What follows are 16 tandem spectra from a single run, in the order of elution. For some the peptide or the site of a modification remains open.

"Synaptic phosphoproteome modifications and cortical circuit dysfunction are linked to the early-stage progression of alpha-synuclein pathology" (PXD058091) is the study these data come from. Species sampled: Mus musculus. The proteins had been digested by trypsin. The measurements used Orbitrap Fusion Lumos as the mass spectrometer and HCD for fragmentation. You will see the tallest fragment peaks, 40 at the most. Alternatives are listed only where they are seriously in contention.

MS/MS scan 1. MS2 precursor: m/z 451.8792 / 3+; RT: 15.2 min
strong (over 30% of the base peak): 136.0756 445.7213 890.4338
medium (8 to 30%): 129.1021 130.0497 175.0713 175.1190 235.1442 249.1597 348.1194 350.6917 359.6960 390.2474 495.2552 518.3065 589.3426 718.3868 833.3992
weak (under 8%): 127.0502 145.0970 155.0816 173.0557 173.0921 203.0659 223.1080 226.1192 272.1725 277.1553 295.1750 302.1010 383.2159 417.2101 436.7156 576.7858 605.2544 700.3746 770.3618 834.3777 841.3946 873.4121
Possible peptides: not identified

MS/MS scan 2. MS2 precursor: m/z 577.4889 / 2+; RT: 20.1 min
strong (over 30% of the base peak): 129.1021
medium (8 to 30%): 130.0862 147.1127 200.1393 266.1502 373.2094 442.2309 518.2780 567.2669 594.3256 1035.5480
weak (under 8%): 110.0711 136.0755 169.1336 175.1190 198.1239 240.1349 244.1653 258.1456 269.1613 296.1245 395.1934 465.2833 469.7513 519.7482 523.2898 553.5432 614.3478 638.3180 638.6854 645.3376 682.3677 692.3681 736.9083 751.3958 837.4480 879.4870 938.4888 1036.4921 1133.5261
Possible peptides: no reliable match

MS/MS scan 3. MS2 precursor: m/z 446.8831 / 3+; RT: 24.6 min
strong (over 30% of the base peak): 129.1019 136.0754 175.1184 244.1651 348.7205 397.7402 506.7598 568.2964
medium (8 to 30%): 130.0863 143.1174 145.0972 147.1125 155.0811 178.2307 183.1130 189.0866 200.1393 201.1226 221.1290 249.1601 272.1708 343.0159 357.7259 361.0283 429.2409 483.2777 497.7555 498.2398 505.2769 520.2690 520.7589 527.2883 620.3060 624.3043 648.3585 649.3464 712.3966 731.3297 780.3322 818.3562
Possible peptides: unknown

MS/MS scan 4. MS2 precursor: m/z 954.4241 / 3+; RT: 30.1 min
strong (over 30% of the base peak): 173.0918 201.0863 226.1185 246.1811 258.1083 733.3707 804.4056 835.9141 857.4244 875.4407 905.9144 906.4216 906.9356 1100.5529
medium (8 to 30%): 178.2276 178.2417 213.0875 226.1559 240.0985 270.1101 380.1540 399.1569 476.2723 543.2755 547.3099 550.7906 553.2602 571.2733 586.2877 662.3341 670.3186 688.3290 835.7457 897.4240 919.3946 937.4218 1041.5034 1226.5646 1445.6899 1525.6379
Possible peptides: not identified

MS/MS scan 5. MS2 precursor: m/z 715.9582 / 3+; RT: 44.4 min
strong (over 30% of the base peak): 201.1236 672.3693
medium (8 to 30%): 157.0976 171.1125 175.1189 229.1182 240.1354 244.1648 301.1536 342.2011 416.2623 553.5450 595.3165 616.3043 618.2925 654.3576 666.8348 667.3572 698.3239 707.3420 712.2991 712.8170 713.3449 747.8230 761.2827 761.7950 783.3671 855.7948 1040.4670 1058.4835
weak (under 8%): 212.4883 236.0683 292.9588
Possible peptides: unidentified

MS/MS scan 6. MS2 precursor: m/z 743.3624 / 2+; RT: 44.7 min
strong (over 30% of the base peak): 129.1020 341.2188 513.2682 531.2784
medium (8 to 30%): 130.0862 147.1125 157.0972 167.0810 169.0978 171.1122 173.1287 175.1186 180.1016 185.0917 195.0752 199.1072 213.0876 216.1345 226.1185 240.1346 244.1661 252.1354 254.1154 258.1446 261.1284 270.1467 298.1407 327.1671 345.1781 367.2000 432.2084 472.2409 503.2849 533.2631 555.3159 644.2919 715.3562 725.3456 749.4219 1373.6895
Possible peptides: unidentified

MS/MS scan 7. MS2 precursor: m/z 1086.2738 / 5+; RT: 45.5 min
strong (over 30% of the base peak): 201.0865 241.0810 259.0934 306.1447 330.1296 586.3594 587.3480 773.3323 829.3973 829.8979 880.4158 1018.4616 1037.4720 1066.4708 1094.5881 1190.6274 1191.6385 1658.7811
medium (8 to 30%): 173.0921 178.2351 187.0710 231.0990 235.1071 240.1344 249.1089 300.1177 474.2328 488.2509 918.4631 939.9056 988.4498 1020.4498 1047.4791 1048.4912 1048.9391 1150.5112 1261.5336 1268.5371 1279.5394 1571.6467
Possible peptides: unidentified

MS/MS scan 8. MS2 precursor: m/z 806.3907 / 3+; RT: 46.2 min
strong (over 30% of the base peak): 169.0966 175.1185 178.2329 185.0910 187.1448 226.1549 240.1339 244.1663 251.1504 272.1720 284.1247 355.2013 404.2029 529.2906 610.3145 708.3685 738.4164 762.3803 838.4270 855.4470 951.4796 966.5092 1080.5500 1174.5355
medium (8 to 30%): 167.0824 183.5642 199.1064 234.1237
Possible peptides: unidentified

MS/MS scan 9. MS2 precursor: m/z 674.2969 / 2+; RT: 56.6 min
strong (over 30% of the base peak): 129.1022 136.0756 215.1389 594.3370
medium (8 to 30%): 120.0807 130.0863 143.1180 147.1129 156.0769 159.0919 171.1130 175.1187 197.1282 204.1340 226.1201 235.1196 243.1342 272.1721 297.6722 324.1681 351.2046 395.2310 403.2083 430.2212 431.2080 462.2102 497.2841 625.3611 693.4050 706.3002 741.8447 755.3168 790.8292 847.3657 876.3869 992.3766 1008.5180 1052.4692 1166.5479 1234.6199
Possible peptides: unassigned

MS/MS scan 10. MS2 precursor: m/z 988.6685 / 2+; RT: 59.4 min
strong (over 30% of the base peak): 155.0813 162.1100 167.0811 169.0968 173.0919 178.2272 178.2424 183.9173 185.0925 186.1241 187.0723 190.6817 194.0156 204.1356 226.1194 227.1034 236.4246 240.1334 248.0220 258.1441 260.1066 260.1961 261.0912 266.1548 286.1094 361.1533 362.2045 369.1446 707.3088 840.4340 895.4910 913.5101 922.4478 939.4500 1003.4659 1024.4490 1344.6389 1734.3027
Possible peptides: unassigned

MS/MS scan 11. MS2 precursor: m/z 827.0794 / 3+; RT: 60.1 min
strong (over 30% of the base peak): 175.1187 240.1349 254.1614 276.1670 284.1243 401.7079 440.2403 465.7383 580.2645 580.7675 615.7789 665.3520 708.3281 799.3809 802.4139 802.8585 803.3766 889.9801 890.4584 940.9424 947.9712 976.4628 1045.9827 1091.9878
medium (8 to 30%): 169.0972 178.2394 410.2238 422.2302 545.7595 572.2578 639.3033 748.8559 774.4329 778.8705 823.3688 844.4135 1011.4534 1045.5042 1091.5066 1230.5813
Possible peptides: none found

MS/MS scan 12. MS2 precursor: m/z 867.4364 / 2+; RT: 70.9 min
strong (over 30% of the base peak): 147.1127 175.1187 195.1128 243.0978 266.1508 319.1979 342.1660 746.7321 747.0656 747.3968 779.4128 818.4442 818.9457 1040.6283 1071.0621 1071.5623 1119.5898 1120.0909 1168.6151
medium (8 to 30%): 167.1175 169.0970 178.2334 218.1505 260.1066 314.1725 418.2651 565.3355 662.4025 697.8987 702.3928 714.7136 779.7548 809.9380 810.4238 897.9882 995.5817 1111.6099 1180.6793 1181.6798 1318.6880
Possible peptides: unidentified

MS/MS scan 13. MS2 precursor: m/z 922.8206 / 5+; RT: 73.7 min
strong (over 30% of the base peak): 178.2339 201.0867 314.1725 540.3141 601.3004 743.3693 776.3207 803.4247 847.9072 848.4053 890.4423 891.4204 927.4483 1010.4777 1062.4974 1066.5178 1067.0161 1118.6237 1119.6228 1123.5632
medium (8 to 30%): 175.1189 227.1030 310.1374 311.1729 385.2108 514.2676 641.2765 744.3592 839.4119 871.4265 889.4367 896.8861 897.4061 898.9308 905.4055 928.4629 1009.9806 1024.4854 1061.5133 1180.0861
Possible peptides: unknown

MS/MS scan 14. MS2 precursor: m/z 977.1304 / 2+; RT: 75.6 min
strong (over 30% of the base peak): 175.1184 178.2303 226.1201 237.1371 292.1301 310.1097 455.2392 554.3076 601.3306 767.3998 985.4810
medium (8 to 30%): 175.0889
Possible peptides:
1) HVARLLPLLLLLGQQLR - 60%
2) none of these - 40%
Fragment annotation:
175.1184  y1
237.1371  b2
601.3306  y5

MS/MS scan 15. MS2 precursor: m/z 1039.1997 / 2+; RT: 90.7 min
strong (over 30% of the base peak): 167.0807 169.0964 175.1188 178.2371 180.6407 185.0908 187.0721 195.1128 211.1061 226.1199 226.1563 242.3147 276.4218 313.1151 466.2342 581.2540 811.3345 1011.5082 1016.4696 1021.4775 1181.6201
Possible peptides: unknown

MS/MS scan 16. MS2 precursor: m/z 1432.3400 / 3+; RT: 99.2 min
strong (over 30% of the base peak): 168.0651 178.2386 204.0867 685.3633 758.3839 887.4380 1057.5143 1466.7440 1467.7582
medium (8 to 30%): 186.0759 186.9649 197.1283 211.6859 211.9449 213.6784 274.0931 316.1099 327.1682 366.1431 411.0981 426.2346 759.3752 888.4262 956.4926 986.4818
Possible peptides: unidentified